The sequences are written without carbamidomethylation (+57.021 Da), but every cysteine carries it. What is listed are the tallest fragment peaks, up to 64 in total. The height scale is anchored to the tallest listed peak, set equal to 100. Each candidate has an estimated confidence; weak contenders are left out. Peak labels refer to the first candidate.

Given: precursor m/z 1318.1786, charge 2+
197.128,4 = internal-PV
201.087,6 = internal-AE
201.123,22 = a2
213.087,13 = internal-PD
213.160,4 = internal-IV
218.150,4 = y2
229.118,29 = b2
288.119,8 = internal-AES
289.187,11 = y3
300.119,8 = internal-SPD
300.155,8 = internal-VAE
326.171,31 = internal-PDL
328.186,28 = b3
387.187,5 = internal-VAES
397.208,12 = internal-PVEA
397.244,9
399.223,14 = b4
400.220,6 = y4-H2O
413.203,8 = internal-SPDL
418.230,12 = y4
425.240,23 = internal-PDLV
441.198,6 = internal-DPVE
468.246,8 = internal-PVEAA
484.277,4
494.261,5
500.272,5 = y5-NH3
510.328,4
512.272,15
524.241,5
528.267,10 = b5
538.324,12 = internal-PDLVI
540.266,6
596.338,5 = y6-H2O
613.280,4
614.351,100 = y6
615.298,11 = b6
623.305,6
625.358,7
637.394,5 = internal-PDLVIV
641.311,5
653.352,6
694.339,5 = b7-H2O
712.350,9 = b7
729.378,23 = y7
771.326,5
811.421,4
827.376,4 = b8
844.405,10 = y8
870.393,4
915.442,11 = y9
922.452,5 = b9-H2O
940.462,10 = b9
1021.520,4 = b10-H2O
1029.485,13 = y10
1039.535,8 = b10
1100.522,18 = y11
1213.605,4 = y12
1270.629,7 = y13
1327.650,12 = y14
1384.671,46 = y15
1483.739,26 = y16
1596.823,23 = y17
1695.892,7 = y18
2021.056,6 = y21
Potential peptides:
- DIVAESPDLVIVGGGIANADDPVEAAK - confident, 99%
PTMs: none; Formula: C114H187N29O42; Precursor error: +1.4 ppm; Matched intensity: 88%; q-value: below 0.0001; Taxon: Staphylococcus aureus; Measured neutral mass: 2634.343 Da; Stretches of unproven order: D1-I2, P22-V23, A26-K27

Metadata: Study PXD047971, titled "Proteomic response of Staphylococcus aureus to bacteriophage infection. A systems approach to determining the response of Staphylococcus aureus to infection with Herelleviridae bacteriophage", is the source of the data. Sample: Staphylococcus aureus. The study asks how a phage-resistant clinical Staphylococcus aureus strain of sequence type 239 responds to infection with a Herelleviridae phage. Exponential cultures were either infected with phage vB_SauM-515A1 at MOI 10 or left uninfected for 30 min, in three biological replicates, and analysed by proteomics alongside transcriptomics. Recorded for this sample: strain: SA191REV (sequence type 239); material: cells; medium: LB. Proteins were proteolysed with trypsin. Data were collected on Q Exactive HF.